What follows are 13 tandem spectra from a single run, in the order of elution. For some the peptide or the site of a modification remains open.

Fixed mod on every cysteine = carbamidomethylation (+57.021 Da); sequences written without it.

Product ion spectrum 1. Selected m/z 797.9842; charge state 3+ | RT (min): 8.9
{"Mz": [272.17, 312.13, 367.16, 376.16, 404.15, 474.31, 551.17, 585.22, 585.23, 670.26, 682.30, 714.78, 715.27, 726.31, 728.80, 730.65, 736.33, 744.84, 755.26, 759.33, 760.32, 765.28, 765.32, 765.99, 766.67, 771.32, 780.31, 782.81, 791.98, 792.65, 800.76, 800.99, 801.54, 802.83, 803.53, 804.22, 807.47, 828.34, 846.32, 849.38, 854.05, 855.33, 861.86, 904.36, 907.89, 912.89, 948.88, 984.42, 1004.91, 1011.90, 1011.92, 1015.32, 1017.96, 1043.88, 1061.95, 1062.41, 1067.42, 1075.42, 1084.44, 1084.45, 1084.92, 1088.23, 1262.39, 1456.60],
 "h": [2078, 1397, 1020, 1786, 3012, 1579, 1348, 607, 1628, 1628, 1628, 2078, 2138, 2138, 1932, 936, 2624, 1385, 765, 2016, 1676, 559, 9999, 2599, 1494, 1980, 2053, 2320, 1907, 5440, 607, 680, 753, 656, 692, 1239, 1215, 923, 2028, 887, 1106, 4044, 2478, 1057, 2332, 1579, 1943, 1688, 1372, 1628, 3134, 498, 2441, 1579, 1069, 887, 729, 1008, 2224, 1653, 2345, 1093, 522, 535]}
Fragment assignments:
y2 +PR 272.17
y6 670.26
y7(2+) +H 404.15
y14(2+) 782.81
y17(2+) +VGS 904.36
y21(2+) 1084.44
b3 +SHS 312.13
b6 +DAS 585.23
b9 +VGS 828.34
b15 1456.60
b15(2+) 728.80
b17(2+) +EH 861.86
y16-NH3(2+) 846.32
y21-H2O(2+) 1075.42
b21-H3PO4(2+) 1011.90
prec-H3PO4(3+) 765.32
prec-H2O(3+) 791.98
Matches:
#1 SHSDASVGSHSSTESEHGSSS(+79.97)PR | fair
#2 SHSDASVGSHSSTESEHGSS(+79.97)SPR | speculative
#3 SHSDASVGSHSSTESEHGS(+79.97)SSPR | speculative
The peaks do not settle the modification site.
Protein match: Dynamin-binding protein (DNMBP, Q6XZF7)
Residues: 1351-1373

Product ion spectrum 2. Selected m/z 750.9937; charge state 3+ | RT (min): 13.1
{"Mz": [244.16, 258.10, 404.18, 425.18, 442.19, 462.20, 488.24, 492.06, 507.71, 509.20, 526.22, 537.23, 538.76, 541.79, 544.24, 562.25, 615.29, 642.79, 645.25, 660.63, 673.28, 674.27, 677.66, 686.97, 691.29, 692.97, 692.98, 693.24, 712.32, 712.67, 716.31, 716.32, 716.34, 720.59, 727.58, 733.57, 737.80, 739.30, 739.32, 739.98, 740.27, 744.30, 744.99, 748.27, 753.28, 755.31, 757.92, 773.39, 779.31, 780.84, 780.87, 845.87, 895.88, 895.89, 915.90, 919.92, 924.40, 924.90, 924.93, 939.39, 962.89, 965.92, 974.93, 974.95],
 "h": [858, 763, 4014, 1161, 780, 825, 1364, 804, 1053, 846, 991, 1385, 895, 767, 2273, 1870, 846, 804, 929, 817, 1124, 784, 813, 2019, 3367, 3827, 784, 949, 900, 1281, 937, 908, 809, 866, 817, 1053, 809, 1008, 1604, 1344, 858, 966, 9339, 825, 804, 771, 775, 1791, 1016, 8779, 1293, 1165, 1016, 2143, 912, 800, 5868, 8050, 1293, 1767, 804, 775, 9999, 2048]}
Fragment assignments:
y8 939.39
y15(2+) 780.84
y17(2+) +TE 895.89
y18(2+) +G 924.40
y19(2+) +T 974.93
y20(3+) +Q 692.97
b4 404.18
b6 +GT 562.25
b7 +E 691.29
y18-NH3(2+) 915.90
y19-H2O(2+) 965.92
b6-H2O 544.24
b7-H2O 673.28
b7-NH3 674.27
prec-H2O(3+) 744.99
y18(2+) M+1 924.90
Matches:
#1 SSQTGTEPGAAHTSS(+79.97)PQPSTSR | tentative
#2 SSQTGTEPGAAHTSSPQPS(+79.97)TSR | speculative
#3 SSQTGTEPGAAHTSSPQPSTS(+79.97)R | speculative
The peaks do not settle the modification site.
Protein match: Activating molecule in BECN1-regulated autophagy protein 1 (AMBRA1, Q9C0C7)
Residues: 1191-1212

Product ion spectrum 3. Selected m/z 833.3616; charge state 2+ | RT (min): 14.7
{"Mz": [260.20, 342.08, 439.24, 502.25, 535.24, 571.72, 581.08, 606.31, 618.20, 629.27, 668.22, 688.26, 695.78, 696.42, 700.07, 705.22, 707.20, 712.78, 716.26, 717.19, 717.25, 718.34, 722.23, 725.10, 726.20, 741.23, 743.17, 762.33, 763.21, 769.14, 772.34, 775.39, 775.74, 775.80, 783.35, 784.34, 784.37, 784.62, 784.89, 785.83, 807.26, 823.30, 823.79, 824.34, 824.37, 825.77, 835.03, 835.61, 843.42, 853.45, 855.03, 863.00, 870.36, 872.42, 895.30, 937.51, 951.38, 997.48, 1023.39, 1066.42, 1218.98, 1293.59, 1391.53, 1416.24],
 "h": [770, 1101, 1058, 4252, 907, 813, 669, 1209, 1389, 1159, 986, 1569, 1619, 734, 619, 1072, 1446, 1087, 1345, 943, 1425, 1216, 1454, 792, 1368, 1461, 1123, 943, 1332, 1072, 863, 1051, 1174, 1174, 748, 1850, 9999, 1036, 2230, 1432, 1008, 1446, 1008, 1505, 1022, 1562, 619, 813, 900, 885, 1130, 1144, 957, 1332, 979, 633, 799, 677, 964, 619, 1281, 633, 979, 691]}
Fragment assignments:
y4 502.25
y9 951.38
y10 +D 1066.42
b8 772.34
b11 +AGP 997.48
b14(2+) +S(+79.97)PE 695.78
b4-NH3 439.24
prec-H3PO4(2+) 784.37
prec-H2O(2+) 824.37
Matches:
#1 RLADSGDGAGPS(+79.97)PEEK | good
Protein match: G-patch domain and KOW motifs-containing protein (GPKOW, Q92917)
Residues: 31-46

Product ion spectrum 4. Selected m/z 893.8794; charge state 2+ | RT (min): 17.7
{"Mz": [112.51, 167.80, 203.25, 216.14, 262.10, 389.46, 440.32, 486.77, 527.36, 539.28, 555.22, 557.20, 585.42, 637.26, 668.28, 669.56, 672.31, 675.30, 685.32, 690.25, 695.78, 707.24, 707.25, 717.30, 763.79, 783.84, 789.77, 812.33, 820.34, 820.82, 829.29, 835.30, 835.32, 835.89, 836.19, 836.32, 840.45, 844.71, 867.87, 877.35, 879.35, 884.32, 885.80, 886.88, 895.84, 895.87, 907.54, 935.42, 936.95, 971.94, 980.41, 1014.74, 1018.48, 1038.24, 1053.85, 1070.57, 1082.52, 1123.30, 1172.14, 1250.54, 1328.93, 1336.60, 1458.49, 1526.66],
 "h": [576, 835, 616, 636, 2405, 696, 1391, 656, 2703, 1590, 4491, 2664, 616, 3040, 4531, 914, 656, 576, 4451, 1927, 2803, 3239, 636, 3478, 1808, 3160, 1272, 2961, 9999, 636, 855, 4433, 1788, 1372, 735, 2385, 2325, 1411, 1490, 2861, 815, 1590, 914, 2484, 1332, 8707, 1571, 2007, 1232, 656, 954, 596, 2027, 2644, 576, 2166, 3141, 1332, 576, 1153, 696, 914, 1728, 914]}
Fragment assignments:
y2 +NE 262.10
y6 707.25
y7 +Q 835.30
b4 440.32
b5 +S 527.36
b14(2+) 820.34
y12-NH3 1458.49
Matches:
#1 VVLKSDT(+79.97)EQSEDNNE | tentative
#2 VVLKS(+79.97)DTEQSEDNNE | speculative
#3 VVLKSDTEQS(+79.97)EDNNE | speculative
The peaks do not settle the modification site.
Protein match: Ankyrin-2 (ANK2, Q01484)
Residues: 3943-3957

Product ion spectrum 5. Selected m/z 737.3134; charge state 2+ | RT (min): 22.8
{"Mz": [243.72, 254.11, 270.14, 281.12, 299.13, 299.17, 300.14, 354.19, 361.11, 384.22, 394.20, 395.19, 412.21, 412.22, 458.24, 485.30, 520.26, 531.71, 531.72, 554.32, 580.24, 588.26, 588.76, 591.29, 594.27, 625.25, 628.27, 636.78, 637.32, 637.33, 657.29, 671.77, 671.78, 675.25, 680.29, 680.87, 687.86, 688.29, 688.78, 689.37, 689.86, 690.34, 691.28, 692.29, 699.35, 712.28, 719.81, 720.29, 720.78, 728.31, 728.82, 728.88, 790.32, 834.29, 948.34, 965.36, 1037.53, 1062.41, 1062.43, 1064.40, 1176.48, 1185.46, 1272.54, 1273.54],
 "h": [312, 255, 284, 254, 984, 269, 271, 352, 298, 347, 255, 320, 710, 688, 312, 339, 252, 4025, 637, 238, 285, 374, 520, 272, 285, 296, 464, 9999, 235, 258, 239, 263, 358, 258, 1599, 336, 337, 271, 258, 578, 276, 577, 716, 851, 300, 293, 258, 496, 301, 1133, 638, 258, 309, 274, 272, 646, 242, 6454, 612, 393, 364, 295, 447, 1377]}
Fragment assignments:
y5 691.28
y7 +NC 965.36
y8 +P 1062.41
y8(2+) 531.71
y9(2+) +L 588.26
y10 +P 1272.54
y10(2+) 636.78
y11(2+) +S 680.29
b3 +NSP 299.13
b4 +L 412.22
y6-NH3 834.29
y7-NH3 948.34
y10-NH3(2+) 628.27
y11-NH3(2+) 671.77
b3-H2O 281.12
b4-H2O 394.20
b4-NH3 395.19
a4 384.22
prec-H2O(2+) 728.31
y9(2+) M+1 588.76
Matches:
#1 NSPLPNCTY(+79.97)ATR | firm
Protein match: Tight junction-associated protein 1 (TJAP1, Q5JTD0)
Residues: 344-355

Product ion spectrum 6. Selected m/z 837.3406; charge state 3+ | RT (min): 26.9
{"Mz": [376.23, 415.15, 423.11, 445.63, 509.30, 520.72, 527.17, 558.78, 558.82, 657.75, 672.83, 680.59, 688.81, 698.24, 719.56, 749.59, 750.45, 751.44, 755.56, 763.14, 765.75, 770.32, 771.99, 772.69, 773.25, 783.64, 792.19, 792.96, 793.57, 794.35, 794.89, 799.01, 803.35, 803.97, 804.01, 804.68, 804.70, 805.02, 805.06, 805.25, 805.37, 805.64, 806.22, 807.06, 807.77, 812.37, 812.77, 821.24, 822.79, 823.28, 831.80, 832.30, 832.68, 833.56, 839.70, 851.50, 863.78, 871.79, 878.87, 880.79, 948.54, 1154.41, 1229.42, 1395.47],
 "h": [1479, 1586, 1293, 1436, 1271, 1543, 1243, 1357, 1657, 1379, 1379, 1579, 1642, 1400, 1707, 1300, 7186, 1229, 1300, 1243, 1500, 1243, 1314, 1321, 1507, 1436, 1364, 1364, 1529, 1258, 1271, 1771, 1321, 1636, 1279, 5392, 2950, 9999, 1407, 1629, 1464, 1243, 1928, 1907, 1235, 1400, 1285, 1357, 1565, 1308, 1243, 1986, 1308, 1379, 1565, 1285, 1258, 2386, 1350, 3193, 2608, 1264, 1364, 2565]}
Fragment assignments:
y7 750.45
y8 +T 851.50
y9 +P 948.54
y14(2+) 794.35
y20(3+) 770.32
b12 1395.47
b12(2+) 698.24
b15(2+) +S(+79.97)PT 880.79
y10-H3PO4(2+) 509.30
y11-H3PO4(2+) 558.82
b15-H3PO4(2+) 831.80
b15-H2O(2+) 871.79
prec-H3PO4(3+) 804.68
prec-H3PO4(3+) M+1 805.02
b15-H3PO4(2+) M+1 832.30
Matches:
#1 SNSQS(+79.97)DSHDEEVS(+79.97)PTPPNPVVK | speculative
#2 S(+79.97)NSQSDSHDEEVS(+79.97)PTPPNPVVK | speculative
#3 SNS(+79.97)QSDSHDEEVS(+79.97)PTPPNPVVK | speculative
#4 SNSQSDS(+79.97)HDEEVS(+79.97)PTPPNPVVK | speculative
The peaks do not settle the modification site.
Protein match: cAMP-dependent protein kinase type I-beta regulatory subunit (PRKAR1B, P31321)
Residues: 71-92

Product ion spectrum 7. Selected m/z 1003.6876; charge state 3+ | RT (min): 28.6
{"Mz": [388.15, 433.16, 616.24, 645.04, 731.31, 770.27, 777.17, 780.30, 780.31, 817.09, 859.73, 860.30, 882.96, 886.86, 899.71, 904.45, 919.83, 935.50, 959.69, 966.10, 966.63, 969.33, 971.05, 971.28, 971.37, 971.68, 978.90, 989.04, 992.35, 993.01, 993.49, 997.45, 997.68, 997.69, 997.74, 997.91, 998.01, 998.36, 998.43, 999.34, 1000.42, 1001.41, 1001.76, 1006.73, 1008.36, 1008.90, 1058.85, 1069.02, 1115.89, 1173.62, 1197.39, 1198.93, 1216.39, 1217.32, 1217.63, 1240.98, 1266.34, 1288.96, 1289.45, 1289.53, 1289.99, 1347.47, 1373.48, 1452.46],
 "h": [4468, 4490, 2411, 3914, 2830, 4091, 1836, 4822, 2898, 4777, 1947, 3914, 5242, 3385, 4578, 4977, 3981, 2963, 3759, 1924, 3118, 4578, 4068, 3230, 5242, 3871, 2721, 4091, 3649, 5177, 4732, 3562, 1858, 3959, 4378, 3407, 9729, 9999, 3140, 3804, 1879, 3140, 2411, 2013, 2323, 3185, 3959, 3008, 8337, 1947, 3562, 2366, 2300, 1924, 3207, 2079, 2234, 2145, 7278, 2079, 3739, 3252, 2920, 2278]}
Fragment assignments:
y5 731.31
y17(2+) 1115.89
y18(2+) +Y 1197.39
y20(2+) +PS 1289.45
b6 616.24
b12 1452.46
prec-H2O(3+) 997.69
prec-NH3(3+) 998.01
Matches:
#1 EGMNPSYDEY(+79.97)ADSDEDQHDAY(+79.97)LER | tentative
#2 EGMNPSY(+79.97)DEYADSDEDQHDAY(+79.97)LER | speculative
The peaks do not settle the modification site.

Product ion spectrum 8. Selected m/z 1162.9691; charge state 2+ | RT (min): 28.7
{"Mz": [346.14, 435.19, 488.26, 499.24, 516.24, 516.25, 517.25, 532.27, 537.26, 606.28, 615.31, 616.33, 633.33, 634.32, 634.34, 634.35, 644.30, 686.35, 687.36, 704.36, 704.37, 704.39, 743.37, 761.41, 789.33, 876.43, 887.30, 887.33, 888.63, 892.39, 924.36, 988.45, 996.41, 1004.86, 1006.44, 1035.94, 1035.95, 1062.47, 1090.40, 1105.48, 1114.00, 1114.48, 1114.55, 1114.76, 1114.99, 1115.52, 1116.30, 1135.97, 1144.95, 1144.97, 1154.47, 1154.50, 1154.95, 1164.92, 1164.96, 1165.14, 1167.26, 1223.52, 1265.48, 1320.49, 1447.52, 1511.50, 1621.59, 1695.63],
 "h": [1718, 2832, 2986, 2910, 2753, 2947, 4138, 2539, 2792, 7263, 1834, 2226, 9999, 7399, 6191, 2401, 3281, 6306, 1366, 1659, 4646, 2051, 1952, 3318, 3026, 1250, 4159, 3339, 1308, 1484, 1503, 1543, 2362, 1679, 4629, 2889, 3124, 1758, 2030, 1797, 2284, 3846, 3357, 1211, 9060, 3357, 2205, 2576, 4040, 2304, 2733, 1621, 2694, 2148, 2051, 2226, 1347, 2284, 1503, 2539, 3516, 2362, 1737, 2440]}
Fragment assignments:
y5 606.28
y8 +GGS(+79.97) 887.33
y13 1320.49
y16 +GDE 1621.59
y20(2+) 996.41
b4 435.19
b6 +VV 633.33
b7 +A 704.37
b9 +GD 876.43
b11 +EG 1062.47
y8-H3PO4 789.33
b5-H2O 516.24
b6-H2O 615.31
b7-H2O 686.35
b8-H2O 743.37
prec-H3PO4(2+) 1114.00
prec-NH3(2+) 1154.47
Matches:
#1 ADFTVVAGDEGSSTTGGS(+79.97)SEENK | tentative
#2 ADFTVVAGDEGSSTTGGSS(+79.97)EENK | speculative
#3 ADFTVVAGDEGSSTT(+79.97)GGSSEENK | speculative
The peaks do not settle the modification site.

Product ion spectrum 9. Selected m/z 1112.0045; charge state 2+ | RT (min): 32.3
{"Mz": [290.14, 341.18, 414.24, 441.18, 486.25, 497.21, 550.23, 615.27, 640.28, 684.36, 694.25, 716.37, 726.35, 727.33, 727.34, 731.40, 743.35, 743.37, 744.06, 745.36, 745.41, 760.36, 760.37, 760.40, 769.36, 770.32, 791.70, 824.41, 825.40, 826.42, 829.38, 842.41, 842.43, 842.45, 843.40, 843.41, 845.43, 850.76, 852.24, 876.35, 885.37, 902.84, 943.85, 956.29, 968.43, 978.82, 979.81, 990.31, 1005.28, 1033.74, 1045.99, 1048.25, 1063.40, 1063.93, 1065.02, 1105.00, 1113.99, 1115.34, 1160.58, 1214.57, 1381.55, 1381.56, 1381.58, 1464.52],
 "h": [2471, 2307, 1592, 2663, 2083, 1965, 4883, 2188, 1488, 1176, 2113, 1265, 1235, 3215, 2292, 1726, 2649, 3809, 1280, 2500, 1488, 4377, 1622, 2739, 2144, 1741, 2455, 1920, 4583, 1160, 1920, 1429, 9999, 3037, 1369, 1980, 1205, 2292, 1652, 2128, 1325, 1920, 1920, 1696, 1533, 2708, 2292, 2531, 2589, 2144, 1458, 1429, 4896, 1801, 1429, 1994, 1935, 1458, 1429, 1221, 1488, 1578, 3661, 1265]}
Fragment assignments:
y4 550.23
y6 +PI 760.37
y12 1381.58
y17(2+) 968.43
b7 743.35
b8 +V 842.43
y7-H3PO4 829.38
b8-H2O 824.41
b8-NH3 825.40
Matches:
#1 ASEIDQVVPAAQSS(+79.97)PINCEK | good
#2 ASEIDQVVPAAQS(+79.97)SPINCEK | speculative
The peaks do not settle the modification site.
Protein match: Ubiquitin carboxyl-terminal hydrolase 1 (USP1, O94782)
Residues: 54-73

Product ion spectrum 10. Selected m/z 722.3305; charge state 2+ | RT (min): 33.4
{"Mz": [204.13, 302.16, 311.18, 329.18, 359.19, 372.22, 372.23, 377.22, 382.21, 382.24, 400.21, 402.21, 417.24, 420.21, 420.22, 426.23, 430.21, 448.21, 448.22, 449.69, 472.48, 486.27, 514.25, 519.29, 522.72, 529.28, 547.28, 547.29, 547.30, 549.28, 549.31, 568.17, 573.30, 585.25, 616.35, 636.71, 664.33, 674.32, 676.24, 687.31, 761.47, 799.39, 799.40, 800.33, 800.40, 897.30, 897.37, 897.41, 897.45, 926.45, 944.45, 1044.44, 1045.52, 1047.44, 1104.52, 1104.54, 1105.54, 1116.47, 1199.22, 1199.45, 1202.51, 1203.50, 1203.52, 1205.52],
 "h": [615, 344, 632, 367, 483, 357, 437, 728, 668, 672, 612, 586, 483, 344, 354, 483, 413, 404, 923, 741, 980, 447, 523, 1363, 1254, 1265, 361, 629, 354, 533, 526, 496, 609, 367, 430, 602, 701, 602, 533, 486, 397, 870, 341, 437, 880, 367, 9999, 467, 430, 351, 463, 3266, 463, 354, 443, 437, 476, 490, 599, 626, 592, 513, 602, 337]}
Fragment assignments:
y3 +LER 417.24
y6 +TDS(+79.97) 800.33
y7 +P 897.37
y8 +F 1044.44
y8(2+) 522.72
y10 +SA 1202.51
b4 329.18
b5 +A 400.21
b6 +F 547.28
y4-H3PO4 486.27
y7-H3PO4 799.39
y10-H3PO4 1104.54
b5-H2O 382.21
b6-H2O 529.28
a5 372.23
a6 519.29
y7-H3PO4 M+1 800.40
y10-H3PO4 M+1 1105.54
y10 M+1 1203.52
Matches:
#1 AAVSAFPTDS(+79.97)LER | good
Protein match: Insulin receptor substrate 4 (IRS4, O14654)
Residues: 1098-1110

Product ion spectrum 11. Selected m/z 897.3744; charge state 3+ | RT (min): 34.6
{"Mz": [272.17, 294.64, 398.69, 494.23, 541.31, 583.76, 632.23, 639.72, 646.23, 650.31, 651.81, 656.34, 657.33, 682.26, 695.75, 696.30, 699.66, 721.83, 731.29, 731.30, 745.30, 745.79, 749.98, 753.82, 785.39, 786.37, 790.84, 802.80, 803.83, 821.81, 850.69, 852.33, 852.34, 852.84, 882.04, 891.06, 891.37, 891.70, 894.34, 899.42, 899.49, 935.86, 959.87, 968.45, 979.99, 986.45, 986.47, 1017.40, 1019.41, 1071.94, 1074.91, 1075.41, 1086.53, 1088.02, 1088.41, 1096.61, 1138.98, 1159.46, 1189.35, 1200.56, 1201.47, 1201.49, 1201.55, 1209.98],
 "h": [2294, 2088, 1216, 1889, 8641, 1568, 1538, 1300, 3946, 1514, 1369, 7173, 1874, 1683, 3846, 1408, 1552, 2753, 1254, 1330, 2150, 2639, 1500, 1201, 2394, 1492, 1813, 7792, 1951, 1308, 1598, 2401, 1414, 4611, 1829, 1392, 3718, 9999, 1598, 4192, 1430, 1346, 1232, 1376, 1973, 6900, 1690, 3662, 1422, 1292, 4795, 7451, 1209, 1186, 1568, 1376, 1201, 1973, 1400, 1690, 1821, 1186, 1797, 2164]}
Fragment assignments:
y2 +PR 272.17
y5 +PAT 541.31
y6 +D 656.34
y7 +E 785.39
y8 +N 899.42
y9 +S 986.45
y11 +DV 1200.56
y12(2+) +V 650.31
b11(2+) 646.23
b12(2+) +V 695.75
b13(2+) +V 745.30
b14(2+) +D 802.80
b15(2+) +V 852.34
b18(2+) +SNE 1017.40
b19(2+) +D 1074.91
y9-H2O 968.45
b13-H3PO4(2+) 696.30
b14-H3PO4(2+) 753.82
prec-NH3(3+) 891.37
b15(2+) M+1 852.84
prec-NH3(3+) M+1 891.70
b19(2+) M+1 1075.41
y11 M+1 1201.55
Matches:
#1 YDS(+79.97)DGDKSDDLVVDVSNEDPATPR picked at isotope +1 | good

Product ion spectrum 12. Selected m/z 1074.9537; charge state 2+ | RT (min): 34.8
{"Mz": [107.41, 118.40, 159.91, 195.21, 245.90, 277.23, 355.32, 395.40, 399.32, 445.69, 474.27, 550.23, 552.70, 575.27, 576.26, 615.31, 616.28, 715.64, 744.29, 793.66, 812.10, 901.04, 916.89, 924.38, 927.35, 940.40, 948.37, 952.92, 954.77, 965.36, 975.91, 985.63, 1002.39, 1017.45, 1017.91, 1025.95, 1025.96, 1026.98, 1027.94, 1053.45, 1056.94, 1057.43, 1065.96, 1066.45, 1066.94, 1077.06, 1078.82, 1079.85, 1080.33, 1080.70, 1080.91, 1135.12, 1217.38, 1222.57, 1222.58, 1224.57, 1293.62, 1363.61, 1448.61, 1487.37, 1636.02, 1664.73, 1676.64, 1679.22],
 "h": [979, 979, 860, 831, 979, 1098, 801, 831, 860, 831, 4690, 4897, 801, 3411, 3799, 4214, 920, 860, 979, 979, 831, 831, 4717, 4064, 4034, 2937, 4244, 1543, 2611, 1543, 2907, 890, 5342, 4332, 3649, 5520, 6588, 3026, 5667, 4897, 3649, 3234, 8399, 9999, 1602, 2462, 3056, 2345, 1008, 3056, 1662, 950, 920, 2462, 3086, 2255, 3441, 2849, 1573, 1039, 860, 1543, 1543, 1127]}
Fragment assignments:
y5 575.27
y8 +ANS(+79.97) 927.35
y16(2+) 975.91
b4 474.27
b10 1222.57
b17-H3PO4(2+) 952.92
prec-H3PO4(2+) 1025.96
prec-NH3(2+) 1066.45
Matches:
#1 TPFKDEIDEFANS(+79.97)PSEDK | good
Protein match: Chromodomain-helicase-DNA-binding protein 7 (CHD7, Q9P2D1)
Residues: 1862-1879

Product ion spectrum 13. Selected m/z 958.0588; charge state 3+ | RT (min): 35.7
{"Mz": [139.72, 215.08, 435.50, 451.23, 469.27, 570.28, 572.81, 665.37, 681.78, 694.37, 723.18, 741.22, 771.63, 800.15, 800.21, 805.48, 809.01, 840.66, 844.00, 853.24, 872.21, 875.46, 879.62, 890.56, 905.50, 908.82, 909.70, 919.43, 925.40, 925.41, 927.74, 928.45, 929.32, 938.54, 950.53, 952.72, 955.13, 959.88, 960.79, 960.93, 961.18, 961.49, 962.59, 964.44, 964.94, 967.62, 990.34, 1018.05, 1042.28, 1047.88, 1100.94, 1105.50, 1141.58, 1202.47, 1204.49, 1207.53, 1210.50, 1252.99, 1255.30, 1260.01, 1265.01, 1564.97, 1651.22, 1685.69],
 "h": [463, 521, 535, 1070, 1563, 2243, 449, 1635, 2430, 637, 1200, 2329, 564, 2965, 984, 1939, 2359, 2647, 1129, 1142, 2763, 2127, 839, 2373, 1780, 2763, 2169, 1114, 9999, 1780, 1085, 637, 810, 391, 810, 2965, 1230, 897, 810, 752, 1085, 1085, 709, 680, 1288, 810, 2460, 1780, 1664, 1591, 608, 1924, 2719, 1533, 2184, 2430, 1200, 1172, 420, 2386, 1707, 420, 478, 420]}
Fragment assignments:
y14(2+) 908.82
y15(2+) +Y 990.34
y16(2+) +D 1047.88
y19(2+) +PVL 1202.47
b7 665.37
b5-H2O 451.23
b9-H2O 875.46
prec-H3PO4(3+) 925.40
Matches:
#1 GPSLNPVLDYDHGSRSQESGY(+79.97)Y(+79.97)DR | speculative
#2 GPSLNPVLDY(+79.97)DHGSRSQESGY(+79.97)YDR | speculative
#3 GPSLNPVLDY(+79.97)DHGSRSQESGYY(+79.97)DR | speculative
The peaks do not settle the modification site.

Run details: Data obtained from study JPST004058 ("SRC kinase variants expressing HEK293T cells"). Sample source (organism): Homo sapiens. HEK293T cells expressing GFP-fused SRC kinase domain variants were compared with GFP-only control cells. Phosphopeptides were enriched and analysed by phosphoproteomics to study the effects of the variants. Experimental condition: strain: HEK293T; material: cell lysate; extract: TiO2 phosphopeptide enrichment. The enzyme used for digestion was trypsin.